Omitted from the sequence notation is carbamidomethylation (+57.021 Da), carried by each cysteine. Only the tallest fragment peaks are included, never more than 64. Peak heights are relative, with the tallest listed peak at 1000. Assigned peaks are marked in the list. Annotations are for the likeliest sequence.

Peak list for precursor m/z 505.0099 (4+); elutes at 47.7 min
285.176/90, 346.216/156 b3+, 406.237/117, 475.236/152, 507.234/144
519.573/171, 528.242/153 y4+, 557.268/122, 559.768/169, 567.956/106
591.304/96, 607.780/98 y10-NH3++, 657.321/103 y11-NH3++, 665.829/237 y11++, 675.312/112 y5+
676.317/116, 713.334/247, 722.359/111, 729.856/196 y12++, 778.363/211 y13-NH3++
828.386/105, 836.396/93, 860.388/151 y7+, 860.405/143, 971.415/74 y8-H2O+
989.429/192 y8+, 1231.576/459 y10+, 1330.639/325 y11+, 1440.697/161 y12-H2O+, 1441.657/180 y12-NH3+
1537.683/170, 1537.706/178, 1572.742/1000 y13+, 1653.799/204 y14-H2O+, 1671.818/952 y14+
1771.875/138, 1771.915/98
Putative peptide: VFVVNQVNKEGQFDEHK
Confidence: 99%
Could also be: none close
Modifications: none
Chemical formula: C90H137N25O28
Monoisotopic mass: 2016.0065 Da
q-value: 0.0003
Protein: Uncharacterized protein (A0A6M4B9T0)
Location: 696-712
Residues whose order the peaks leave open: V1-V3, N8-K9, G11-Q12, D14-K17

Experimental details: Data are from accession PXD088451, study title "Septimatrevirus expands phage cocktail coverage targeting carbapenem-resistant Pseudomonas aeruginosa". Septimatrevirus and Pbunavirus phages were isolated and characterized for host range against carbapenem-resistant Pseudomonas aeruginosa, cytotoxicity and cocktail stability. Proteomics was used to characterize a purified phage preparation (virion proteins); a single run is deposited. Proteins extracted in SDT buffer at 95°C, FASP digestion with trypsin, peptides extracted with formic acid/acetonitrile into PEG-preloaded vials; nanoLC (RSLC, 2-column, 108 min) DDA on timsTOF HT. Protease for the digest: trypsin. Measured on timsTOF HT.